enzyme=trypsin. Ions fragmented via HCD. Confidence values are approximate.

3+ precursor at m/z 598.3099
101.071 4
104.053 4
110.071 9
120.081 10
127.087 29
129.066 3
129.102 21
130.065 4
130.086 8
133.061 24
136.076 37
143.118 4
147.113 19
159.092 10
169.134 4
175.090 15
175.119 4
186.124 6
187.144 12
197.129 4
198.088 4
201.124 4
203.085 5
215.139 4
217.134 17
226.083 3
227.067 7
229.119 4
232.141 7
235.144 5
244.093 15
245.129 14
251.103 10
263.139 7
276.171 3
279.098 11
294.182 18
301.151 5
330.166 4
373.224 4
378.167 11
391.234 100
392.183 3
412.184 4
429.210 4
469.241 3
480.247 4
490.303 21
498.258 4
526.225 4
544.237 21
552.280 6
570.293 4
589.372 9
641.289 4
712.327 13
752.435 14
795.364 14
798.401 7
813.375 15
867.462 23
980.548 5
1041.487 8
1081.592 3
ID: DQGKDPATLDYVVPFK (near certain)
Molecular formula: C82H125N19O26 | Calculated mass: 1791.9043 Da | Bond coverage: 13 of 15 | Stretches of unproven order: D1-Q2, G3-K4
Assigned peaks:
- 101.07: imm(Q)
- 120.08: imm(F)
- 129.10: y1-18
- 130.09: y1-17
- 136.08: imm(Y)
- 147.11: y1
- 169.13: int VP-28
- 186.12: int GK
- 187.14: int TL-28
- 197.13: int VP
- 201.12: int LD-28
- 215.14: int TL
- 217.13: int PF-28
- 226.08: b2-18
- 227.07: b2-17
- 229.12: int LD
- 235.14: int YV-28
- 244.09: b2
- 245.13: int PF
- 251.10: int DY-28
- 263.14: int YV
- 276.17: y2-18
- 279.10: int DY
- 294.18: y2
- 301.15: int GKD
- 330.17: int TLD
- 373.22: y3-18
- 378.17: int DYV
- 391.23: y3
- 392.18: int LDY
- 412.18: b4-17
- 429.21: b4
- 490.30: y4
- 498.26: int PATLD
- 526.23: b5-18
- 544.24: b5
- 589.37: y5
- 641.29: b6
- 712.33: b7
- 752.44: y6
- 795.36: b8-18
- 813.38: b8
- 867.46: y7
- 980.55: y8
- 1041.49: b10
- 1081.59: y9